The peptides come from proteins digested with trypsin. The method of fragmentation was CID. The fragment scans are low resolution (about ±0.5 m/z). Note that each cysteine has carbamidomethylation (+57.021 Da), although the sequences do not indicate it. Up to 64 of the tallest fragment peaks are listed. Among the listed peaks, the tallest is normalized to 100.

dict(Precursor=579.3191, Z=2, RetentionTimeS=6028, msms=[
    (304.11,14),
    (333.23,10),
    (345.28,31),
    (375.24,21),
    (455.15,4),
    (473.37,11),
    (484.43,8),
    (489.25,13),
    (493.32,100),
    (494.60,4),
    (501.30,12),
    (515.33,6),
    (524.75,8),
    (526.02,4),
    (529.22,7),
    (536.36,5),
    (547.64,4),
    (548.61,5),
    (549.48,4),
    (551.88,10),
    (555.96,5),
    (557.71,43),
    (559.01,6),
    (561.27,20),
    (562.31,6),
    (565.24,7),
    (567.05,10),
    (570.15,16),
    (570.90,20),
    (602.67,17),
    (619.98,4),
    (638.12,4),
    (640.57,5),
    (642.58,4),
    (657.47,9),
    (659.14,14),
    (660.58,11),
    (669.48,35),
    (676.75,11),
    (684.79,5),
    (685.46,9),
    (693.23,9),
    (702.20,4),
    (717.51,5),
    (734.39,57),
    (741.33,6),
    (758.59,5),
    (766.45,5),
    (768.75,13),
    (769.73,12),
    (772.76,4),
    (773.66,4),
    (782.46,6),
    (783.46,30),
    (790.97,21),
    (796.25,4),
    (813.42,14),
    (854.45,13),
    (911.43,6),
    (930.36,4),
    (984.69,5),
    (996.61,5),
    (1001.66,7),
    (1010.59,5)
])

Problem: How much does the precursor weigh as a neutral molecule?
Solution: 1156.624 Da. Working: subtract the proton mass 1.00728 from the m/z, then multiply by 2.

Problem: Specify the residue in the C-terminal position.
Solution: Lysine, K.

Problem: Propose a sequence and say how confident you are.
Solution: (+43.01)-LFANPVQPTK (90%)

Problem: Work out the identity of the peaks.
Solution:
m/z 304.11: b2
m/z 345.28: y3
m/z 375.24: b3
m/z 473.37: y4
m/z 489.25: b4
m/z 501.30: y9^2
m/z 570.15: p-H2O^2
m/z 669.48: y6
m/z 685.46: b6
m/z 766.45: y7-NH3
m/z 783.46: y7
m/z 813.42: b7
m/z 854.45: y8
m/z 1001.66: y9

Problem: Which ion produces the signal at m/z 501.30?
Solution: The m/z 501.30 peak is y9^2, meaning the last 9 residues (FANPVQPTK), charge 2+.

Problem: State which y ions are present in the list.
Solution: y3, y4, y6, y7, y8 and y9.

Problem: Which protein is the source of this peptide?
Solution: Histidine--tRNA ligase (hisS, O32039), residues 95 to 104.

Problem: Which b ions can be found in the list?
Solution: b2, b3, b4, b6 and b7.